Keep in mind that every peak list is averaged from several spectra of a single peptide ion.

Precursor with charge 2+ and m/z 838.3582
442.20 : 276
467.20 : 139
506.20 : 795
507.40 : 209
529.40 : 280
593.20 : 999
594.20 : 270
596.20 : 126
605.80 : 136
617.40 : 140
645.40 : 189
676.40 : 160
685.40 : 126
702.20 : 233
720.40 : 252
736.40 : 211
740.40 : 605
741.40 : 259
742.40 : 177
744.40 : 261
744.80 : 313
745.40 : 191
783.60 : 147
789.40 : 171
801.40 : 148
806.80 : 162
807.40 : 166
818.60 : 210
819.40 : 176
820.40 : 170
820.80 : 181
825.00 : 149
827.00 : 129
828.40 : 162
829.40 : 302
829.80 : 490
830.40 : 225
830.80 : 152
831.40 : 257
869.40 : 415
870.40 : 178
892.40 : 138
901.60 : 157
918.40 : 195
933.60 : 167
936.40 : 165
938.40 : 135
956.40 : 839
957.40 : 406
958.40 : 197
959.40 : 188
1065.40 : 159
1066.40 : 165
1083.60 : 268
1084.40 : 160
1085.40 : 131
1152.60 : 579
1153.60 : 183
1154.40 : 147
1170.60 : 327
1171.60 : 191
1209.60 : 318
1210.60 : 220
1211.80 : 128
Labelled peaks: 467.20 [b4]; 506.20 [y4]; 507.40 [y4 iso1]; 593.20 [y5]; 594.20 [y5 iso1]; 720.40 [b7]; 740.40 [y6]; 741.40 [y6 iso1]; 744.80 [y13(2+)]; 789.40 [b8-H2O]; 807.40 [b8]; 829.80 [prec-H2O(2+)]; 869.40 [y7]; 870.40 [y7 iso1]; 918.40 [b9-H2O]; 936.40 [b9]; 956.40 [y8]; 957.40 [y8 iso1]; 1065.40 [b10-H2O]; 1083.60 [b10]; 1084.40 [b10 iso1]; 1152.60 [y10]; 1153.60 [y10 iso1]; 1170.60 [b11]; 1171.60 [b11 iso1]; 1209.60 [y11]; 1210.60 [y11 iso1]
Top candidate: GMYDGPVSEFSPM(+15.99)SR
How sure: 99%
Modified residues: oxidation on M13
Formula: C71H106N18O25S2
Source protein: Dihydropyrimidinase-related protein 3 (dpysl3, Q52PJ5)
Protein positions: 497-511
Species: Danio rerio
Residues the ladder does not order: G1-M2, Y3-D4, P6-V7, P12-R15

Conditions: The sample analysed here came from Danio rerio. Fragmented by CID. Fragments were measured at unit resolution, so match them within 0.5 m/z.